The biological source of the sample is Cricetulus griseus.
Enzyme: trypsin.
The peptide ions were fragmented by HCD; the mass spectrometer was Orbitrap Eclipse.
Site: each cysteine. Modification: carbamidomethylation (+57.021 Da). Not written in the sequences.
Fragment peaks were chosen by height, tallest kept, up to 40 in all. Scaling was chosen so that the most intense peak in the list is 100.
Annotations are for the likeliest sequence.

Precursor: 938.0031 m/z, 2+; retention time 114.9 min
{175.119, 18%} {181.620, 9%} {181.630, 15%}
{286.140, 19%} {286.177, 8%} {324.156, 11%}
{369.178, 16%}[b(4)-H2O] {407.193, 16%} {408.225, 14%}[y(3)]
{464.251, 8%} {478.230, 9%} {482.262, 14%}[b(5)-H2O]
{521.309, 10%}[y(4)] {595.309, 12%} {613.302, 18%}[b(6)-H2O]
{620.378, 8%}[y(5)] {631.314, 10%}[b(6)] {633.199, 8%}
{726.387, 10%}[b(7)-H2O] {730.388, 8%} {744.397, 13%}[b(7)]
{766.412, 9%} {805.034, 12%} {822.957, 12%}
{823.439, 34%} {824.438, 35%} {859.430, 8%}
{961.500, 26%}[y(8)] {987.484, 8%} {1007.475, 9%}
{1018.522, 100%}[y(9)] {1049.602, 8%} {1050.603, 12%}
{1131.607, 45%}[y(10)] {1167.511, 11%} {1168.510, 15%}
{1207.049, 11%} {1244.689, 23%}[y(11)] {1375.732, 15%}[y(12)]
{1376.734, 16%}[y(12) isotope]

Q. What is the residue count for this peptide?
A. Residues: 17.

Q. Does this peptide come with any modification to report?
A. No, there is none to report.

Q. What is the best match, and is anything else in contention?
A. EGLSLMLIGPEDVINFK, probability 0.99

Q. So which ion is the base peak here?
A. Peak m/z 1018.522 -> y(9): the last 9 residues (GPEDVINFK), charge 1+.